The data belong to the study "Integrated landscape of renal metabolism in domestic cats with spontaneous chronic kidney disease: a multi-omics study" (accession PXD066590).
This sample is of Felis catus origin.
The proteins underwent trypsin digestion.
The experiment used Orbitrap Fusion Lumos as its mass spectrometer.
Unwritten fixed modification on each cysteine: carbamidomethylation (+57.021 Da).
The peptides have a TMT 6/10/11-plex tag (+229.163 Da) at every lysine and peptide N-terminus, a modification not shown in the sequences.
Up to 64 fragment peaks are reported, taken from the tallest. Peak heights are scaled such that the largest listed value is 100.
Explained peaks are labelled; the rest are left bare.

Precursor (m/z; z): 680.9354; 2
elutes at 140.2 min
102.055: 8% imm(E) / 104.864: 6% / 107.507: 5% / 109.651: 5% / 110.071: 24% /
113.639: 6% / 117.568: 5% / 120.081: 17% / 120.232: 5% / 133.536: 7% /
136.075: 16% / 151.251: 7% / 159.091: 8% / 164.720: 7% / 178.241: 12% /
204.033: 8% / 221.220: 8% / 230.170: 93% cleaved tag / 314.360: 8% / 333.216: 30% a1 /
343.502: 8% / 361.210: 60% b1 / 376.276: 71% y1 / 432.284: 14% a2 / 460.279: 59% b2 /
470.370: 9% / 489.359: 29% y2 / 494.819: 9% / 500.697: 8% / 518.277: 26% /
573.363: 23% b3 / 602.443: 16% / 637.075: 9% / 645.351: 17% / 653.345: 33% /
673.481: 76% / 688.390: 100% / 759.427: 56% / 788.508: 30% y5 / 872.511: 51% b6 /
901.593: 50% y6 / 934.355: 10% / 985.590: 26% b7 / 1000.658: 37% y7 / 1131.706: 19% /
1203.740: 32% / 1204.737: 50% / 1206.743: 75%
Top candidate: MVLEVALK (very likely)
PTMs: only the fixed ones | Precursor error: -0.2 ppm | Matched intensity: 45% | Protein: FA complementation group L (FANCL, A0ABI7VQZ9) | Measured neutral mass: 1359.856 Da | Order not shown by the fragments: E4-A6